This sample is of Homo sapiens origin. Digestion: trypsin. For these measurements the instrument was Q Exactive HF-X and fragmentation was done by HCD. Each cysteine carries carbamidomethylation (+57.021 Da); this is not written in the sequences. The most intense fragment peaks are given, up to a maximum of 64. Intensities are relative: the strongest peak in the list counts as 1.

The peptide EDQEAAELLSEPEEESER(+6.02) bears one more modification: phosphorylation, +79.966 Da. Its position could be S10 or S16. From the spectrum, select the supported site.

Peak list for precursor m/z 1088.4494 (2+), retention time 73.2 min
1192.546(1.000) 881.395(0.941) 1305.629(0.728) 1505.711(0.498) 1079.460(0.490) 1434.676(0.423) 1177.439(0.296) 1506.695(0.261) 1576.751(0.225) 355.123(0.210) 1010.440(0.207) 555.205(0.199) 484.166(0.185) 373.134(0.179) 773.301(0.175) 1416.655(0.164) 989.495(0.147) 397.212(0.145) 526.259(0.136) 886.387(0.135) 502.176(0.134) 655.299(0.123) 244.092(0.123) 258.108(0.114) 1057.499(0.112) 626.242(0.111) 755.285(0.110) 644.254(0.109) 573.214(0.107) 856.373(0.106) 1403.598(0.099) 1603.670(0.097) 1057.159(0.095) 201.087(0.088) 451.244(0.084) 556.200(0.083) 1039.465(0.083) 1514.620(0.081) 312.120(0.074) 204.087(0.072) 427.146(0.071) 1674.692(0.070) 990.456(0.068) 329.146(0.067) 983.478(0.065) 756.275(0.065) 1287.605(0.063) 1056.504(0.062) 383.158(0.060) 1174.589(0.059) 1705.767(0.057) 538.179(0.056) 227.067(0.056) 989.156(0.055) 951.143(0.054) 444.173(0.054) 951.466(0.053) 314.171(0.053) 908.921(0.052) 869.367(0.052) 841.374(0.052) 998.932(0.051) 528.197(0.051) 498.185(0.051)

The peptide is EDQEAAELLS(+79.97)EPEEESER(+6.02), with the modification on S10. Putting the modification on S10 matches y3 at 397.212, y7 at 881.395 and y8 at 1010.440; putting it on S16 does not.

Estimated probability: 99%
Peak identities: 397.212: y3, 526.259: y4, 655.299: y5, 881.395: y7, 1010.440: y8, 1177.439: y9, 1403.598: y11, 1603.670: y13, 1674.692: y14, 373.134: b3, 502.176: b4, 573.214: b5, 644.254: b6, 773.301: b7, 886.387: b8, 1192.546: y10-H3PO4, 1305.629: y11-H3PO4, 1434.676: y12-H3PO4, 1514.620: y12-H2O, 1505.711: y13-H3PO4, 1576.751: y14-H3PO4, 1705.767: y15-H3PO4, 227.067: b2-H2O, 355.123: b3-H2O, 484.166: b4-H2O, 555.205: b5-H2O, 626.242: b6-H2O, 755.285: b7-H2O, 756.275: b7-NH3, 869.367: b8-NH3, 1039.465: precursor-H3PO4^2, 1079.460: precursor-H2O^2, 201.087: EA internal, 244.092: DQ internal, 258.108: QE internal, 314.171: AEL internal, 329.146: QEA internal, 444.173: DQEA internal